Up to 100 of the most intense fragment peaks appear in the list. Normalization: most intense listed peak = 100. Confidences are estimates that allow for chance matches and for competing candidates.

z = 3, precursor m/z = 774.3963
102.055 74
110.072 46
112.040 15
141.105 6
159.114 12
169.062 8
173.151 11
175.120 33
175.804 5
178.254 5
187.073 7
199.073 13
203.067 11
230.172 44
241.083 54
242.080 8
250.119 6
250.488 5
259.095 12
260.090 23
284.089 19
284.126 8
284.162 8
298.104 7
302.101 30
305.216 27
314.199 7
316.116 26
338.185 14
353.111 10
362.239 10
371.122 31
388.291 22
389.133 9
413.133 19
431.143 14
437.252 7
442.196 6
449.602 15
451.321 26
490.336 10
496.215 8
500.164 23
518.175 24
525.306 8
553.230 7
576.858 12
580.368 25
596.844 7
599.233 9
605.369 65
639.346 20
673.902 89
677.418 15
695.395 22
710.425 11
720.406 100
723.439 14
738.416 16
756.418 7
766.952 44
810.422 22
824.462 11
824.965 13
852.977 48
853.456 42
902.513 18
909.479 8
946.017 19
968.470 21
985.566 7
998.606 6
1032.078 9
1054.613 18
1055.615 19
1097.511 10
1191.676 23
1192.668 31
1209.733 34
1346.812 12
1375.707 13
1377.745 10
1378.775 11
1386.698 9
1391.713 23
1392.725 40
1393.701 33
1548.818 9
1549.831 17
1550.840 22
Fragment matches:
m/z 175.12: y1
m/z 338.19: y2
m/z 437.25: y3
m/z 720.41: y6
m/z 576.86: y7^2+
m/z 1209.73: y8
m/z 605.37: y8^2+
m/z 1346.81: y9
m/z 673.90: y9^2+
m/z 723.44: y10^2+
m/z 766.95: y11^2+
m/z 824.46: y12^2+
m/z 852.98: y13^2+
m/z 902.51: y14^2+
m/z 946.02: y15^2+
m/z 259.10: b2
m/z 316.12: b3
m/z 431.14: b4
m/z 518.18: b5
m/z 241.08: b2-H2O
m/z 298.10: b3-H2O
m/z 413.13: b4-H2O
m/z 500.16: b5-H2O
m/z 599.23: b6-H2O
m/z 102.06: a1
m/z 169.06: int EG-H2O
m/z 187.07: int EG
m/z 203.07: int DS
m/z 242.08: int GDS-H2O
m/z 260.09: int GDS
m/z 284.09: int EGD-H2O
m/z 284.16: int PSV
m/z 302.10: int EGD
m/z 389.13: int EGDS
m/z 490.34: int GK(tmtpro)
m/z 110.07: immonium H
m/z 305.22: whole tag
m/z 824.97: y12^2+ isotope
What it could be: {"(ac)-SEGDSVGDSVHGK(tmtpro)PSVVYR": "99%"}
Mods: acetylation on the N-terminus and a TMTpro tag on K13 | Formula: C93[13C]7H158N26[15N]2O35 | Calculated mass: 2320.1620 Da | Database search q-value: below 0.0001 | Source protein: Protein RER1 (Rer1, Q9CQU3) | Protein positions: 2-20

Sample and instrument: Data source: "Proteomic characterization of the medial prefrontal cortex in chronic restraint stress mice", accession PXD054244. This sample is of Mus musculus origin. Conditions of this sample: material: medial prefrontal cortex. Digestion of the proteins employed trypsin. Instrument = Orbitrap Fusion Lumos.